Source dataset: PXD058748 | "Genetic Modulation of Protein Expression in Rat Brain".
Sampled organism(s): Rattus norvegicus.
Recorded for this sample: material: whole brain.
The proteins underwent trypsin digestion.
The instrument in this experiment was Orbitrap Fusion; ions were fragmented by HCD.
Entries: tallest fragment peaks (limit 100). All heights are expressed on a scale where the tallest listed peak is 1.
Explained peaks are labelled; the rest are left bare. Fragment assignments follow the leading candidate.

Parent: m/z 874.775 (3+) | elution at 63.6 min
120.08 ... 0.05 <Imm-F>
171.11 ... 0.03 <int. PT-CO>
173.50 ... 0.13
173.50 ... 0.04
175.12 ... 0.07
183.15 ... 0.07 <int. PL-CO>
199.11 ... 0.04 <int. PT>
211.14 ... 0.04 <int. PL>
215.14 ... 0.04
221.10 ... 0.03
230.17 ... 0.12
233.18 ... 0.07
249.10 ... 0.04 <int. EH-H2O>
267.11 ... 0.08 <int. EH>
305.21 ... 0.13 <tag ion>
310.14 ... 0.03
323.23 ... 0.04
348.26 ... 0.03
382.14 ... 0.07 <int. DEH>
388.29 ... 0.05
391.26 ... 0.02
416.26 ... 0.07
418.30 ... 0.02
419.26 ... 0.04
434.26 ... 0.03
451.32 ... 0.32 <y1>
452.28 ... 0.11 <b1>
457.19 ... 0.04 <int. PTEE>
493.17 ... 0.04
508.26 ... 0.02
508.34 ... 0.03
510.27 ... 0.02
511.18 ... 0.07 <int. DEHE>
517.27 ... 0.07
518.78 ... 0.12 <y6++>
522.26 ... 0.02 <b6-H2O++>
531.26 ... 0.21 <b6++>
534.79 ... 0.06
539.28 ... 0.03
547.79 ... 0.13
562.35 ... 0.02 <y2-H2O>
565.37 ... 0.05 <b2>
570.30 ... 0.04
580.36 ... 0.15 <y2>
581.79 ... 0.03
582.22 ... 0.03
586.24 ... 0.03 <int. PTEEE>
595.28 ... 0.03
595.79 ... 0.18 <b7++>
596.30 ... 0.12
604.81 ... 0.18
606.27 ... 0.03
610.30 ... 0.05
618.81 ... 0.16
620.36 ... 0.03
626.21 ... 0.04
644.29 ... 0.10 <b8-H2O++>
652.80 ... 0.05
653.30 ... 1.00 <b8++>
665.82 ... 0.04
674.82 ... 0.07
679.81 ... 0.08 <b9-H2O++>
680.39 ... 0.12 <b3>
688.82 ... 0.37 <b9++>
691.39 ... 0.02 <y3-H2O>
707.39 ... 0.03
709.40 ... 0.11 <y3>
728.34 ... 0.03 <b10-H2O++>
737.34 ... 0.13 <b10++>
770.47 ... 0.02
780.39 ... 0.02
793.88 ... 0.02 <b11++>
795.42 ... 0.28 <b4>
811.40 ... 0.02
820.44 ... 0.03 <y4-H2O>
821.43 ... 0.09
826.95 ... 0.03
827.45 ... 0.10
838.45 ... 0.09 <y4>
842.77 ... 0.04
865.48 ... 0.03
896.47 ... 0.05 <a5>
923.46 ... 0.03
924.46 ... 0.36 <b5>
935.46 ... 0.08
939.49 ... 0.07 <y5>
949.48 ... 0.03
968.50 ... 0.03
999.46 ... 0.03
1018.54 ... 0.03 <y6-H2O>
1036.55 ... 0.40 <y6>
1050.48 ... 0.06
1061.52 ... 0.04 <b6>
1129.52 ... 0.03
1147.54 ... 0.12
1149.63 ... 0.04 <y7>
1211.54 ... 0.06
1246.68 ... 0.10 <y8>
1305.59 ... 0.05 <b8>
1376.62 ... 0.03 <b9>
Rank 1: [TMTpro]-FLDDEHEDAPLPTEEEK[TMTpro] 99%
Modified residues: a TMTpro tag on the N-terminus and a TMTpro tag on K17
Molecular formula: C103[13C]14H178N22[15N]4O41
Explained intensity: 64%
Protein: Rap guanine nucleotide exchange factor 4 (Rapgef4, D3KR63)
Observed mass: 2621.303 Da
Residues the ladder does not order: none